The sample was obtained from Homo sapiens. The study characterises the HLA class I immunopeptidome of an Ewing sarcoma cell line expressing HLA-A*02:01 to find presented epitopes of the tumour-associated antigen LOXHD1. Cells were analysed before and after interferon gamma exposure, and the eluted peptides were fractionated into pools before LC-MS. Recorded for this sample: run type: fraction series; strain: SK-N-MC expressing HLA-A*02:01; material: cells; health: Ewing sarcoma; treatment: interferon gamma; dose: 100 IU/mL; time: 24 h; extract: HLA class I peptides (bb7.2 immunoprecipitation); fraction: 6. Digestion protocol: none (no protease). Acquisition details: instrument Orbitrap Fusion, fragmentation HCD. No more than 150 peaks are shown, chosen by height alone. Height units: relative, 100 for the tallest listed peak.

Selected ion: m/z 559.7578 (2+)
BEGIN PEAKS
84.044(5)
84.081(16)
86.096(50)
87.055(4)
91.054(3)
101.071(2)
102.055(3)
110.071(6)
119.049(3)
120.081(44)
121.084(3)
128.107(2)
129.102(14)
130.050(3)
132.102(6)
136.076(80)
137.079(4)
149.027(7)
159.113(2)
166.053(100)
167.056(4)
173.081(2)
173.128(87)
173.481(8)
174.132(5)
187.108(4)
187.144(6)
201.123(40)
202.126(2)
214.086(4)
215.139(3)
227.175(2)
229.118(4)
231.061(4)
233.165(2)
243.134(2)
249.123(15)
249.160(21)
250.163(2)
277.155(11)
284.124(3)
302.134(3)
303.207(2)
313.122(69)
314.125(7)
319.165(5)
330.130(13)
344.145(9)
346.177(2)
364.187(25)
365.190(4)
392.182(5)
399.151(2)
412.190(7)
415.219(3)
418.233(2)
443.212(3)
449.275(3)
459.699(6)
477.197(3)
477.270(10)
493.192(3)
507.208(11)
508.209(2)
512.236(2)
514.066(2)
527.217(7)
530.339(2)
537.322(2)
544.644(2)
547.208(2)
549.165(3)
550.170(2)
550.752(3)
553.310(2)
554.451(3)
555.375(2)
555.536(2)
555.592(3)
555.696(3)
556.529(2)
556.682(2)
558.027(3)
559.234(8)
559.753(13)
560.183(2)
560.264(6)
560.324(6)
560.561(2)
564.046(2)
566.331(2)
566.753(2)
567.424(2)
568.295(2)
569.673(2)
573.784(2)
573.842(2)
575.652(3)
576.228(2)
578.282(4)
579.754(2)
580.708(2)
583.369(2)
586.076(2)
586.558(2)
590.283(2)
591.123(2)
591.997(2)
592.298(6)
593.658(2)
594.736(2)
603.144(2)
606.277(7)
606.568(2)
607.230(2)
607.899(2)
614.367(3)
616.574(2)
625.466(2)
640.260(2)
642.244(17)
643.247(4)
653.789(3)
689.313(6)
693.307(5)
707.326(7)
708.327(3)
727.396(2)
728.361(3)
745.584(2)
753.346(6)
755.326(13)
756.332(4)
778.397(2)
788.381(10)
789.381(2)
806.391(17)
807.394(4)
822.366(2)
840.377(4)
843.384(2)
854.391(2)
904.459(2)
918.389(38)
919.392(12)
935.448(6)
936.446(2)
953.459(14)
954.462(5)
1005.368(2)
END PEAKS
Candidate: SLYIDDVFM(+15.99) - very strong
Chemical formula: C51H75N9O17S
Calculated mass: 1117.5002 Da
Mass error: +0.8 ppm
Intensity explained: 74%
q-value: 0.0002
Source protein: Lactosylceramide 1,3-N-acetyl-beta-D-glucosaminyltransferase (B3GNT5, Q9BYG0)
Residues the ladder does not order: S1-L2
Annotation:
| m/z | ion |
|---|---|
| 166.053 | y1 |
| 313.122 | y2 |
| 412.190 | y3 |
| 527.217 | y4 |
| 642.244 | y5 |
| 755.326 | y6 |
| 918.389 | y7 |
| 201.123 | b2 |
| 364.187 | b3 |
| 477.270 | b4 |
| 592.298 | b5 |
| 707.326 | b6 |
| 806.391 | b7 |
| 953.459 | b8 |
| 102.055 | y1-CH4SO |
| 249.123 | y2-CH4SO |
| 854.391 | y7-CH4SO |
| 346.177 | b3-H2O |
| 689.313 | b6-H2O |
| 788.381 | b7-H2O |
| 935.448 | b8-H2O |
| 173.128 | a2 |
| 449.275 | a4 |
| 778.397 | a7 |
| 550.752 | parent-H2O²⁺ |
| 559.753 | parent²⁺ |
| 229.118 | ID internal |
| 231.061 | DD internal |
| 249.160 | LY-CO internal |
| 277.155 | LY internal |
| 330.130 | DDV internal |
| 344.145 | IDD internal |
| 392.182 | YID internal |
| 443.212 | IDDV internal |
| 477.197 | DDVF internal |
| 507.208 | YIDD internal |
| 86.096 | immonium L/I |
| 120.081 | immonium F |
| 136.076 | immonium Y |
| 121.084 | immonium F 13C |
| 137.079 | immonium Y 13C |
| 167.056 | y1 13C |
| 174.132 | a2 13C |
| 202.126 | b2 13C |
| 250.163 | LY-CO internal 13C |
| 314.125 | y2 13C |
| 365.190 | b3 13C |
| 508.209 | YIDD internal 13C |
| 643.247 | y5 13C |
| 708.327 | b6 13C |
| 756.332 | y6 13C |
| 789.381 | b7-H2O 13C |
| 807.394 | b7 13C |
| 919.392 | y7 13C |
| 936.446 | b8-H2O 13C |
| 954.462 | b8 13C |